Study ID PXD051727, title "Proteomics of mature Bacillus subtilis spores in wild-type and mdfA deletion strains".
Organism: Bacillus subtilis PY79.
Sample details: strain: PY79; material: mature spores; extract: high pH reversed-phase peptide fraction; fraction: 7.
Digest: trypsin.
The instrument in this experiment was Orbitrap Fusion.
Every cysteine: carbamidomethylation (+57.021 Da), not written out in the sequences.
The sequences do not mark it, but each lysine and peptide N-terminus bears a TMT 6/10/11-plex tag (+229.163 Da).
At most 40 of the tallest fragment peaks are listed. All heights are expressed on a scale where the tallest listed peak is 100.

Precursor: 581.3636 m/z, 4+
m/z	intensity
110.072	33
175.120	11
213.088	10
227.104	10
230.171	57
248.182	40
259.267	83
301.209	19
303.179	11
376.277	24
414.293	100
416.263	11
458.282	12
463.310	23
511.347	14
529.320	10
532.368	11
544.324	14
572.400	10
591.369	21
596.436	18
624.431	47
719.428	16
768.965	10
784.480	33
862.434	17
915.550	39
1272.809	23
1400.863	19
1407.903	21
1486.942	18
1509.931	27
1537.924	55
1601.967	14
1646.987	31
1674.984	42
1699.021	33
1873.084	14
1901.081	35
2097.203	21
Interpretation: ALPIPDTLKPVQQSK, 99%
Molecular formula: C98[13C]12H187N22[15N]3O28
Precursor mass error: -1.6 ppm
Matched intensity: 52%
Backbone bonds with an ion: 12 of 14
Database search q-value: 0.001
Protein match: Laccase (cotA, P07788)
Observed mass: 2321.425 Da
Termini: one end was not made by the enzyme
Order not fixed by the main ion series: T7-L8, P10-V11
Matched peaks: {"414.293": "b2", "230.171": "tag ion", "624.431": "b4", "915.550": "y6", "784.480": "int. PDTLK", "1699.021": "y11", "376.277": "y1", "463.310": "y2", "1272.809": "y7", "1407.903": "b9", "591.369": "y3", "301.209": "b1", "1486.942": "y9", "596.436": "a4", "719.428": "y4", "1601.967": "y10", "511.347": "b3", "458.282": "y6^2+", "213.088": "int. PD", "572.400": "int. TLK"}